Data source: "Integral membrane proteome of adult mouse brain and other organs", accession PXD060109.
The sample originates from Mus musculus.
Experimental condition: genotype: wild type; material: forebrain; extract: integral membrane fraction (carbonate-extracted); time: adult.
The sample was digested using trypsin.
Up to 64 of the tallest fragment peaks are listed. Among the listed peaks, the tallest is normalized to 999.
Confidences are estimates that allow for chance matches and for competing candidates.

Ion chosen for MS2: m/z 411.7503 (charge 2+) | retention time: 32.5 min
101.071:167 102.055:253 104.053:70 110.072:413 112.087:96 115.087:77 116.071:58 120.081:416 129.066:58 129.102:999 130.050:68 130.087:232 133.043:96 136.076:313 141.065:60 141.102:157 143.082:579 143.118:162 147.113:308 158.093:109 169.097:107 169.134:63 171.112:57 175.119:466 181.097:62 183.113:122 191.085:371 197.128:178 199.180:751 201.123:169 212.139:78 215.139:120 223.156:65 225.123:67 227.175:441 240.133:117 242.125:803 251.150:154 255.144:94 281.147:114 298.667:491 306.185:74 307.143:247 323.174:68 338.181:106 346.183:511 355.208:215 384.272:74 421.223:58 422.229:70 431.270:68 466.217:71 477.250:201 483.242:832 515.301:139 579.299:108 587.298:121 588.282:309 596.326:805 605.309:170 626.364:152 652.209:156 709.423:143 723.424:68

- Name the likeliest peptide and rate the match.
  LLLHGNR
Conf.: 98%

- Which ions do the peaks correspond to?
  483.242 y4; 596.326 y5; 242.125 y4 2+; 199.180 a2; 346.183 y3; 298.667 y5 2+; 175.119 y1; 227.175 b2; 110.072 H immonium; 355.208 y6 2+; 251.150 internal-LH; 158.093 y1-NH3; 579.299 y5-NH3; 112.087 R-NH3 immonium; 466.217 y4-NH3; 223.156 internal-LH-CO

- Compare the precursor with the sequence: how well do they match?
  The theoretical m/z is 411.7509, which gives an error of -1.4 ppm.

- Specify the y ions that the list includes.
  y1, y3, y4, y5 and y6.

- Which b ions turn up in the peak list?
  b2.

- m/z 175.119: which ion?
  The peak at m/z 175.119 is y1: the last residue (R), charge 1+.